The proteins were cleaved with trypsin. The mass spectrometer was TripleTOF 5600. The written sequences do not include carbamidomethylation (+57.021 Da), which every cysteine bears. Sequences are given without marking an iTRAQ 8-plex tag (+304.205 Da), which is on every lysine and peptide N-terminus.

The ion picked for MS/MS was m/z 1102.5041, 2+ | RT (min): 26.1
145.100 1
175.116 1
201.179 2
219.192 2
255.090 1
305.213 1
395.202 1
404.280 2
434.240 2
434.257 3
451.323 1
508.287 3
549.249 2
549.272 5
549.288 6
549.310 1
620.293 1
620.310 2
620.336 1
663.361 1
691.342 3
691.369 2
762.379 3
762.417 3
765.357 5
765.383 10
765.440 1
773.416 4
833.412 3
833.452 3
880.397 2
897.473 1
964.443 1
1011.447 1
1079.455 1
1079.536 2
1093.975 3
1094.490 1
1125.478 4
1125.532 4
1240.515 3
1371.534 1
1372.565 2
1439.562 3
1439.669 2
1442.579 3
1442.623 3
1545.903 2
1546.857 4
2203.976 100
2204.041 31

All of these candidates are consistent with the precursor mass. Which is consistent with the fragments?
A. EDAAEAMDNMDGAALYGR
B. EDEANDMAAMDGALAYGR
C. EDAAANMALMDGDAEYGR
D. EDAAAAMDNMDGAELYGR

Candidate D: EDAAAAMDNMDGAELYGR. b and y ions matched: 7 for A, 4 for B, 8 for C and 13 for D.

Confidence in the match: 99%
Identified fragments: 175.12 -> y1; 395.20 -> y3; 508.29 -> y4; 765.38 -> y7; 880.40 -> y8; 1011.45 -> y9; 1125.48 -> y10; 1240.52 -> y11; 1371.53 -> y12; 1442.62 -> y13; 434.26 -> b1; 549.29 -> b2; 620.31 -> b3; 691.37 -> b4; 762.38 -> b5; 833.41 -> b6; 620.29 -> y5-NH3; 691.34 -> y6-NH3; 663.36 -> a4; 1093.98 -> parent-NH3²⁺; 2203.98 -> parent; 305.21 -> tag ion